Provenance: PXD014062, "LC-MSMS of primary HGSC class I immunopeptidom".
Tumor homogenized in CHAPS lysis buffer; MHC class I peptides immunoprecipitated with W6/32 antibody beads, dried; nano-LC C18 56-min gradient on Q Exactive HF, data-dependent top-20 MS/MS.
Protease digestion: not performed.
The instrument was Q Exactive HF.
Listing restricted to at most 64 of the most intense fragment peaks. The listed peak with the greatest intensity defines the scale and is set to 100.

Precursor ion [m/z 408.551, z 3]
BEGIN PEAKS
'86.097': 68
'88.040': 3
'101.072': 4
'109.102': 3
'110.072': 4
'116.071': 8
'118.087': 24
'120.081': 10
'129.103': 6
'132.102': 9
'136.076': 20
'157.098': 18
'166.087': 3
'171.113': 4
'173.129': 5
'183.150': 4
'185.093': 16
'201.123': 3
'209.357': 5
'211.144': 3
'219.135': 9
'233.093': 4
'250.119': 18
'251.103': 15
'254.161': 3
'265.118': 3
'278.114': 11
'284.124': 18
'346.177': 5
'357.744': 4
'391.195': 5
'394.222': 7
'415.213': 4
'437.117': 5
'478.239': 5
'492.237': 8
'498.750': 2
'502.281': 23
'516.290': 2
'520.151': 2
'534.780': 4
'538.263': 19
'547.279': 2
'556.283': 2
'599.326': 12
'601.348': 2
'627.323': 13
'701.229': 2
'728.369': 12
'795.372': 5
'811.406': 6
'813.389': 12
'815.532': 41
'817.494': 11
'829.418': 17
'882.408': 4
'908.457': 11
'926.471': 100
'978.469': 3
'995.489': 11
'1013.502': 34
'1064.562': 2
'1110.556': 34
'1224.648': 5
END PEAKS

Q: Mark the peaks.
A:
- 132.102: y1
- 219.135: y2
- 599.326: y5
- 728.369: y6
- 829.418: y7
- 415.213: y7++
- 926.471: y8
- 1013.502: y9
- 1110.556: y10
- 211.144: b2
- 201.123: y2-H2O
- 811.406: y7-H2O
- 908.457: y8-H2O
- 995.489: y9-H2O
- 538.263: b10-NH3++
- 183.150: a2
- 157.098: int PS-CO
- 185.093: int PS
- 86.097: immonium L/I
- 110.072: immonium H

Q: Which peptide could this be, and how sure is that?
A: LPSPTESRHSL
Confidence in the match: 99%
Runners-up: none

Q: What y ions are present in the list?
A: y1, y2, y5, y6, y7, y8, y9 and y10.

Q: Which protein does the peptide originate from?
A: Centriole and centriolar satellite protein OFD1 (OFD1, O75665), residues 772 to 782.